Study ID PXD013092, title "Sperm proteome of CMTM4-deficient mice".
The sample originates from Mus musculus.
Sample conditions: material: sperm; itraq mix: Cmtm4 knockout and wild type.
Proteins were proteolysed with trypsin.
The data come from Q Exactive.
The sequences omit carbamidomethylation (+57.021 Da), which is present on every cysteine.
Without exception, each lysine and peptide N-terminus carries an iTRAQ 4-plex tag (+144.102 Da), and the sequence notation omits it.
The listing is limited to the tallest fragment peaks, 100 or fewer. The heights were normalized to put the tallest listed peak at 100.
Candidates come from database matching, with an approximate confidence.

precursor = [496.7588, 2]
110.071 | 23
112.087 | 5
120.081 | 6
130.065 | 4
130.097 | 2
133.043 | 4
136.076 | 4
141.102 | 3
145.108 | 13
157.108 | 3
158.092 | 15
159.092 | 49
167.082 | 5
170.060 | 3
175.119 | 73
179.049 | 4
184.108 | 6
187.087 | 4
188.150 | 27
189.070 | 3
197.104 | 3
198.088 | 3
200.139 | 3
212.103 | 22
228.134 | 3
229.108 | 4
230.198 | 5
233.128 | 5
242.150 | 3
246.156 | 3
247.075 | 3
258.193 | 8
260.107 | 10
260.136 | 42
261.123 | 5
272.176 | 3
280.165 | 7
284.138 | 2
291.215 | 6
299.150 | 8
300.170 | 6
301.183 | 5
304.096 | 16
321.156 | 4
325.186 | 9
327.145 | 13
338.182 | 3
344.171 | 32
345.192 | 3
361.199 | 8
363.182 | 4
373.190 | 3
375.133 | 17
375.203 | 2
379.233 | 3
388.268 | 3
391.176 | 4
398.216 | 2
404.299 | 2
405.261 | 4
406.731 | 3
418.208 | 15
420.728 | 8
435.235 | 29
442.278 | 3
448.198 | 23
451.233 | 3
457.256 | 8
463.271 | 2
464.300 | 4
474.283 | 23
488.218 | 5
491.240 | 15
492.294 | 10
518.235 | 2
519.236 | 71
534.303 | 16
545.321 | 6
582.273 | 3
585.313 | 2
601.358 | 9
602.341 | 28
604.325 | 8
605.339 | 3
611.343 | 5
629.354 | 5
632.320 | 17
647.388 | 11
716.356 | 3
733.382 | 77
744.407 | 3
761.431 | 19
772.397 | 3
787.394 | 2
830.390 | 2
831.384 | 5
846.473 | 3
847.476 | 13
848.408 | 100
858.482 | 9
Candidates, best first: {"DMGALWR": "99%"}
Modifications: only the fixed ones
Chemical formula: C41[13C]3H69N12[15N]O11S
Error: -0.1 ppm
Matched intensity: 50%
Backbone bonds with an ion: 6 of 6
From protein: Angiotensin-converting enzyme-like protein Ace3 (Ace3, D0G895)
Location: 209-215
Species: Mus musculus
Peak identities:
- 112.09: R-NH3 immonium
- 145.11: tag ion
- 157.11: y1-H2O
- 158.09: y1-NH3
- 159.09: W immonium
- 175.12: y1
- 189.07: MG internal
- 242.15: GAL internal
- 260.11: MGA internal
- 260.14: b1
- 272.18: LW-CO internal
- 300.17: LW internal
- 344.17: y2-NH3
- 361.20: y2
- 363.18: a2
- 373.19: MGAL internal
- 391.18: b2
- 448.20: b3
- 457.26: y3-NH3
- 474.28: y3
- 491.24: a4
- 519.24: b4
- 545.32: y4
- 585.31: y5-NH3
- 602.34: y5
- 604.33: a5
- 632.32: b5
- 716.36: y6-NH3
- 733.38: y6